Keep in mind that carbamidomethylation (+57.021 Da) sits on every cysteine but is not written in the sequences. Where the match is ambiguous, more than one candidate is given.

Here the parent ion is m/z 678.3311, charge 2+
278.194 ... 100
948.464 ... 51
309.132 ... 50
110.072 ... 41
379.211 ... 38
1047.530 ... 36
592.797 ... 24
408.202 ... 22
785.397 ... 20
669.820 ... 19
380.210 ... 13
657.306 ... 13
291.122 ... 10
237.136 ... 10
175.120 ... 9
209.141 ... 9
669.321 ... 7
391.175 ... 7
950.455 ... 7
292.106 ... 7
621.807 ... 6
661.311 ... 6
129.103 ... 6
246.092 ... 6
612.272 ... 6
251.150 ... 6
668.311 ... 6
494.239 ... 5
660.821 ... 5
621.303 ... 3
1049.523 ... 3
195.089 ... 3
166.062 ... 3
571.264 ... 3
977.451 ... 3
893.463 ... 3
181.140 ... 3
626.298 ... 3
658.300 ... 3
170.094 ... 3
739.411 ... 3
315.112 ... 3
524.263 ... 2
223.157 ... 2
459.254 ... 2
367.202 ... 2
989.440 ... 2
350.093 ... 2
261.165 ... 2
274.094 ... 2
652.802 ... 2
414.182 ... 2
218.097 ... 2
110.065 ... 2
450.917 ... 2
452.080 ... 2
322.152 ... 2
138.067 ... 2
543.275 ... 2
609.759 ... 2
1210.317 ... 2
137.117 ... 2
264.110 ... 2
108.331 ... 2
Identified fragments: 175.120 [y1 +R], 379.211 [y3 +GF], 494.239 [y4 +D], 657.306 [y5 +Y], 785.397 [y6 +K], 948.464 [y7 +Y], 1047.530 [y8 +V], 524.263 [y8²⁺], 592.797 [y9²⁺ +H], 621.303 [y10²⁺ +G], 309.132 [b3 +NGH], 408.202 [b4 +V], 571.264 [b5 +Y], 977.451 [b8 +KYD], 291.122 [b3-H2O], 292.106 [b3-NH3], 391.175 [b4-NH3], 669.321 [precursor-H2O²⁺], 669.820 [precursor-NH3²⁺], 195.089 [internal-GH], 209.141 [internal-HV-CO], 237.136 [internal-HV], 110.072 [imm H]
Best candidate: NGHVYKYDGFR, 99%
Modified residues: none
Formula: C62H86N18O17
Precursor mass error: +4.3 ppm
Bonds covered: 9 of 10

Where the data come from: Sample from Homo sapiens. Proteolysis: trypsin. Note that fragmentation was by HCD.